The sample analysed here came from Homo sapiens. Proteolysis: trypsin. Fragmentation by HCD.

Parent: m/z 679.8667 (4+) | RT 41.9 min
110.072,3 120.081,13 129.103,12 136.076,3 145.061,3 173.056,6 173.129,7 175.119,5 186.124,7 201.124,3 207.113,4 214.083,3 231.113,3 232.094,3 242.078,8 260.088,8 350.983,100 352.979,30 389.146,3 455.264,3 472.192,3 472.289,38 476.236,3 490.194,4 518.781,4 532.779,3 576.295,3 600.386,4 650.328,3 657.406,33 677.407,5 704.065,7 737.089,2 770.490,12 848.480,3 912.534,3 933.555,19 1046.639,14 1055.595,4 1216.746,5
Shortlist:
- DGSFTVSAQKNVEHGIIYIGKPSLR | confident, 99%
Formula: C121H194N34O37; Error: +1.2 ppm; Explained intensity: 57%; Protein's organism: Homo sapiens; Observed mass: 2715.438 Da; Stretches of unproven order: D1-G2, F4-T5, S7-Q9, N11-E13, G15-I16, P22-L24
Ion assignments:
  175.119 y(1)
  472.289 y(4)
  600.386 y(5)
  657.406 y(6)
  770.490 y(7)
  933.555 y(8)
  1046.639 y(9)
  1216.746 y(11)
  677.407 y(12)^2
  848.480 y(15)^2
  912.534 y(16)^2
  1055.595 y(19)^2
  704.065 y(19)^3
  737.089 y(20)^3
  173.056 b(2)
  260.088 b(3)
  455.264 y(4)-17
  242.078 b(3)-18
  389.146 b(4)-18
  490.194 b(5)-18
  145.061 a(2)
  232.094 a(3)
  173.129 internal-TV-28
  186.124 internal-GK
  201.124 internal-TV
  110.072 imm. H
  120.081 imm. F
  136.076 imm. Y